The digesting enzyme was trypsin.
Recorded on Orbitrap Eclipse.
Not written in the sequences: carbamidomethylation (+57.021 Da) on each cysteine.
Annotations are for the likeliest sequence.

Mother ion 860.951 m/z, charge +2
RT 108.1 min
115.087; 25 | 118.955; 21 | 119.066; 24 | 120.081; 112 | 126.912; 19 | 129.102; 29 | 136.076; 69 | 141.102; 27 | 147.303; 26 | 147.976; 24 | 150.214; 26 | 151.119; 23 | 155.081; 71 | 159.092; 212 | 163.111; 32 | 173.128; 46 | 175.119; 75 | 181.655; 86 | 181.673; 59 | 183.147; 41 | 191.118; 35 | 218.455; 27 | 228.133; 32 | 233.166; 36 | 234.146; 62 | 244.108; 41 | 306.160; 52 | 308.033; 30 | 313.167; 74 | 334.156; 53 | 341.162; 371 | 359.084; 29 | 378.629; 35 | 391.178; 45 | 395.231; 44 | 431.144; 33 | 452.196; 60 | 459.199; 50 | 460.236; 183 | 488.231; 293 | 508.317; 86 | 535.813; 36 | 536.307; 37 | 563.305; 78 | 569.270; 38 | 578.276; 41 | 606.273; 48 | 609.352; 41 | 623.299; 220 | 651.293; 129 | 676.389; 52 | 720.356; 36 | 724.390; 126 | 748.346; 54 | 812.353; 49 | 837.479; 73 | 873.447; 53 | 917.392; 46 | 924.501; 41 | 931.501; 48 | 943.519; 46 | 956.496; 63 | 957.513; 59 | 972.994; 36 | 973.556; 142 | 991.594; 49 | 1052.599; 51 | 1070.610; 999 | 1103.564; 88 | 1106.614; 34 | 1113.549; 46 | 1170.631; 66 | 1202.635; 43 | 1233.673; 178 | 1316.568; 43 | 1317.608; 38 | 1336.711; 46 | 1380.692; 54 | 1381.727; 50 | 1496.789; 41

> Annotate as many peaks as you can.
ion	m/z
y2 +SK	234.146
y5 +TDI	563.305
y6 +I	676.389
y9 +PTV	973.556
y10 +P	1070.610
y10++	535.813
y11 +Y	1233.673
b2 +PG	155.081
b3 +W	341.162
b4 +F	488.231
b5 +Y	651.293
b6 +P	748.346
y1-H2O	129.102
y10-H2O	1052.599
a3	313.167
a4	460.236
a5	623.299
a6	720.356
GW internal	244.108
WF-CO internal	306.160
WF internal	334.156
GWF internal	391.178
PPTV internal	395.231
PPTVI internal	508.317
Imm-F	120.081
Imm-Y	136.076
Imm-W	159.092

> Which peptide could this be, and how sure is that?
PGWFYPPTVITDISK
Confidence: firm, 99%

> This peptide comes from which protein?
Succinate-semialdehyde dehydrogenase [NADP(+)] 1 (gabD1, P9WNX9), residues 340 to 354.

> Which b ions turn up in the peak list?
b2, b3, b4, b5 and b6.

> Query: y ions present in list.
y2, y5, y6, y9, y10 and y11.

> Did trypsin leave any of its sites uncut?
None were missed.